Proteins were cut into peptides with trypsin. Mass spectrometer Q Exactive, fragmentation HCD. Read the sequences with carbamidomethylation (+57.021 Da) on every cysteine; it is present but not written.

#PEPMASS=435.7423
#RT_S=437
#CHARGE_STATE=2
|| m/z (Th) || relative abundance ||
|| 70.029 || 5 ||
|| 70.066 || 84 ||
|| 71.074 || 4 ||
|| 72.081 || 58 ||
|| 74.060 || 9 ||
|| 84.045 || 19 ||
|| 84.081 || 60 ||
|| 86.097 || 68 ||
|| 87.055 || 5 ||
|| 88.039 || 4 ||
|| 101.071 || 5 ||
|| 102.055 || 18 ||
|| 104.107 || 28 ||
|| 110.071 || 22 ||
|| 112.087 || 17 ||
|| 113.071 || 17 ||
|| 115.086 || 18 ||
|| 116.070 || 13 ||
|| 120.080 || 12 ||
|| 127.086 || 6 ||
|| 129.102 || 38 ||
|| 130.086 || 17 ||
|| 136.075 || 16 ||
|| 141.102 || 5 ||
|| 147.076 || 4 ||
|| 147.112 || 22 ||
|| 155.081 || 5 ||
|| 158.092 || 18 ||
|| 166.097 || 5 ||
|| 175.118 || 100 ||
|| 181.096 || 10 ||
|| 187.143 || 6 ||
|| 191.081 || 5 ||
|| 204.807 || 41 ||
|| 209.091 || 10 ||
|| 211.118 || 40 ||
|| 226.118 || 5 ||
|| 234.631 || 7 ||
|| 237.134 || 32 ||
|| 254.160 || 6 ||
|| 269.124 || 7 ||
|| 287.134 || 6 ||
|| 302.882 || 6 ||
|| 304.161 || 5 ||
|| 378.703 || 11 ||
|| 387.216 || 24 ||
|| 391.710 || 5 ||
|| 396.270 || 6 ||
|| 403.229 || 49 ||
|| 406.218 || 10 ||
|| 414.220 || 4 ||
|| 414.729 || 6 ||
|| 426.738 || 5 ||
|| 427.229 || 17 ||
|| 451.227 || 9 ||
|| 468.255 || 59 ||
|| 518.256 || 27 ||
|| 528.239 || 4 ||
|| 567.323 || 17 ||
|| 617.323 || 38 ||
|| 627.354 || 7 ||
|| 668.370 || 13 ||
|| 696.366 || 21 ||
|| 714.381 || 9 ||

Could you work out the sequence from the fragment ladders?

Precursor: m/z 435.7423; charge: 2+; neutral mass: 869.470 Da.

y series from the C-terminal end, starting value H2O + H+ (19.018):
y1 175.118: +156.100 = R
y2 304.161: +129.043 = E
y3 403.229: +99.068 = V
y4 518.256: +115.027 = D
y5 617.323: +99.067 = V
What is left from the last y ion to MH+: 253.15 = a gap that fits P + R (order open)

Reading from the N-terminal end, the b series starts at a proton (1.007):
b2 254.160: +253.153 = a gap that fits P + R (order open)
b4 468.255: +214.095 = a gap that fits D + V (order open)
b5 567.323: +99.068 = V
b6 696.366: +129.043 = E
The whole peptide (MH+ - H2O) lies 156.10 above the last b ion, matching R

Combined: [gap 253.153]VDVER. These steps give only the mass of each gap.

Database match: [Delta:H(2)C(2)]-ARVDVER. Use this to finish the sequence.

Gap 253.153 -> [Delta:H(2)C(2)]-AR (253.154)
Its calculated mass is 869.472 Da, and the precursor gives 869.470.

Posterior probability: 85%
Fragment ions:
70.066,a1+
72.081,imm(V)
84.045,imm(E-H2O)
88.039,imm(D)
102.055,imm(E)
112.087,imm(R-NH3)
158.092,y1-NH3+
175.118,y1+
226.118,b4-NH3++
234.631,b4++
237.134,b2-NH3+
254.160,b2+
287.134,y2-NH3+
304.161,y2+
378.703,y6-NH3++
387.216,y6++
403.229,y3+
426.738,prec-H2O++
427.229,prec-NH3++
451.227,b4-NH3+
468.255,b4+
518.256,y4+
567.323,b5+
617.323,y5+
668.370,a6+
696.366,b6+